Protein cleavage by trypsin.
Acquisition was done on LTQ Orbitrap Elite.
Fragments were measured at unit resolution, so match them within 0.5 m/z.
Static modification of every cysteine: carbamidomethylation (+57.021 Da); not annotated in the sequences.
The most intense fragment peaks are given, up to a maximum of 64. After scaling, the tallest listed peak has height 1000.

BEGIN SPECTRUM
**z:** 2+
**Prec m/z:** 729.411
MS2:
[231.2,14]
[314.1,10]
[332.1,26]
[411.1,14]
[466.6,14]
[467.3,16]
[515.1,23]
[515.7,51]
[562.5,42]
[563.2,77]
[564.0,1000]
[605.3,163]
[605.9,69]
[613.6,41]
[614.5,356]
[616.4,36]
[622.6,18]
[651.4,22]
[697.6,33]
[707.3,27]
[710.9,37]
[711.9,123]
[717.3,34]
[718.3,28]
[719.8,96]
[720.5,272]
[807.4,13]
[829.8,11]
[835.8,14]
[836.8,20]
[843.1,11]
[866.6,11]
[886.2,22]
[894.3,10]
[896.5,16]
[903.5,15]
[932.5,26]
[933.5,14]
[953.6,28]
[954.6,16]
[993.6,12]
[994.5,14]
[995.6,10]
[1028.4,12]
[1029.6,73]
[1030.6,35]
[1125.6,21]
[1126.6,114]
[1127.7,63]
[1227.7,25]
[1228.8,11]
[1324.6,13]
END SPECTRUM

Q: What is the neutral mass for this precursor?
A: 1456.807 Da, calculated as (m/z − 1.00728) × 2.

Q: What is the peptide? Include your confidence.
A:
  TETPPPLASLNVSK(+4) [0.99]

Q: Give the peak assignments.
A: 314.1 [b3-H2O] | 332.1 [b3] | 564.0 [y11++] | 605.3 [b6-H2O or y12-H2O++] | 614.5 [y12++] | 651.4 [y6] | 720.5 [parent-H2O++] | 807.4 [b8] | 932.5 [y9] | 933.5 [y9 isotope] | 1029.6 [y10] | 1030.6 [y10 isotope] | 1126.6 [y11] | 1127.7 [y11 isotope] | 1227.7 [y12] | 1228.8 [y12 isotope]